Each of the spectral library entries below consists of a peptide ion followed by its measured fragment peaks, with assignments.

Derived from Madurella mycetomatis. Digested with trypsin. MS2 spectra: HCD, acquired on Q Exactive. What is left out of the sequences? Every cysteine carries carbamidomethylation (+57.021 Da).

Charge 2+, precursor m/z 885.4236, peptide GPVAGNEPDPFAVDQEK
147.113	8	y(1)
155.081	12	b(2)
169.133	4	?
211.144	4	?
212.146	4	?
223.108	27	?
226.156	4	a(3)
233.128	37	?
242.186	5	?
245.128	4	?
251.102	39	?
254.150	5	b(3)
260.197	33	?
261.123	51	?
316.165	4	?
346.213	6	?
349.158	3	?
364.184	7	?
365.190	10	?
374.207	26	?
386.202	6	y(3)-H2O
403.203	4	?
423.260	7	?
434.249	3	?
461.241	8	?
483.229	3	?
519.240	6	y(4)
520.313	63	?
521.316	100	?
530.259	6	?
597.306	4	?
607.293	4	?
618.307	7	y(5)
624.300	4	?
625.306	7	?
634.397	7	?
689.347	7	y(6)
933.472	17	y(8)
1145.551	6	y(10)
1423.747	4	?
Certainty: very high

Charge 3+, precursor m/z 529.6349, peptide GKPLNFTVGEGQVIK
147.113	31	y(1)
159.077	16	?
173.129	20	?
175.119	16	?
183.113	15	?
183.149	54	?
185.165	18	?
186.087	42	?
186.124	39	b(2)
187.071	39	?
201.123	14	?
211.144	35	?
213.160	34	?
234.123	14	?
244.092	14	int GEG
260.197	32	y(2)
261.119	17	?
262.118	13	?
285.158	30	int GQV
297.120	18	int EGQ-H2O
315.132	19	int EGQ
325.186	79	int PLN
345.156	17	?
359.265	22	y(3)
372.151	28	int GEGQ
426.196	18	?
444.262	14	?
453.208	14	?
454.190	16	?
471.222	29	?
472.262	20	?
493.277	21	b(5)-NH3
544.347	44	y(5)
546.292	13	?
555.294	19	?
716.393	30	?
730.409	100	y(7)
829.476	35	y(8)
831.415	30	?
946.449	29	?
Certainty: very high

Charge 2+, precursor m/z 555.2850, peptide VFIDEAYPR
140.082	5	?
158.092	7	y(1)-NH3
173.129	13	?
175.119	20	y(1)
183.112	3	?
187.108	5	?
187.144	3	?
201.087	3	int EA
201.124	7	int ID-CO
212.139	6	?
217.082	8	int DE-CO
219.149	94	a(2)
229.118	10	int ID
233.165	16	int FI-CO
235.144	6	?
245.076	19	int DE
247.144	31	b(2)
249.160	3	?
255.145	57	y(2)-NH3
261.161	3	int FI
272.172	28	y(2)
279.133	9	?
316.114	25	int DEA
358.161	9	int IDE
376.188	3	int FID
418.207	10	y(3)-NH3
429.199	7	int IDEA
435.235	12	y(3)
479.181	3	?
506.273	48	y(4)
530.330	2	?
617.302	9	y(5)-H2O
618.294	3	y(5)-NH3
635.314	87	y(5)
732.333	3	y(6)-H2O
733.319	4	y(6)-NH3
740.469	7	?
750.341	100	y(6)
863.426	88	y(7)
1010.492	20	y(8)
Certainty: very high